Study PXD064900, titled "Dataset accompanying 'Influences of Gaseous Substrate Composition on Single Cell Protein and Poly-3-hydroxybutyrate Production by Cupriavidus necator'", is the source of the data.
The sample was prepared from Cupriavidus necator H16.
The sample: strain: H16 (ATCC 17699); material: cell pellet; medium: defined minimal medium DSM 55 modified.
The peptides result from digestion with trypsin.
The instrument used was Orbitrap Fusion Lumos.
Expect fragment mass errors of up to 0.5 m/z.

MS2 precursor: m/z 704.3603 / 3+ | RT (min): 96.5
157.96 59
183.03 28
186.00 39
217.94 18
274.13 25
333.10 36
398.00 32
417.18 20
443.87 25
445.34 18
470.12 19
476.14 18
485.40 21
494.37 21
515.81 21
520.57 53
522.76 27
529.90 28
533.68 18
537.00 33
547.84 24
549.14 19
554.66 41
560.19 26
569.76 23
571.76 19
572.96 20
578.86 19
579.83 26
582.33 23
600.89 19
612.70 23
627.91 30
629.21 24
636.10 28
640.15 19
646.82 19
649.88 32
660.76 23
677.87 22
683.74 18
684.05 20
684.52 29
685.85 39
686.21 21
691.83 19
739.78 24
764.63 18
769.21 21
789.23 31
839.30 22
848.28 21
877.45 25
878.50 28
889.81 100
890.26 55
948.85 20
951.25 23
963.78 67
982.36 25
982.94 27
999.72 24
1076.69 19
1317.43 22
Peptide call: NAFTTPIGKVEYDDKGDLK
P(correct): 90%
Runners-up: none found
Chemical formula: C94H147N23O32
Monoisotopic mass: 2110.0582 Da
Explained intensity: 28%
Cleavages seen: 7 of 18
Protein: ABC-type transporter, periplasmic component: HAAT family (livK1, Q0K8G3)
Position in protein: 334-352
Organism: Cupriavidus necator
Measured neutral mass: 2110.059 Da
Residues whose order the peaks leave open: N1-A2, P6-I7, G8-D14, K15-L18
Identified fragments:
* 157.96 = a2+
* 186.00 = b2+
* 333.10 = b3+
* 417.18 = b4-NH3+
* 560.19 = y5+
* 579.83 = b11++ or b16+++
* 582.33 = y10-H2O++
* 684.05 = y12++
* 789.23 = y14++
* 839.30 = y15++
* 889.81 = y16++
* 963.78 = y17++
* 982.94 = b18++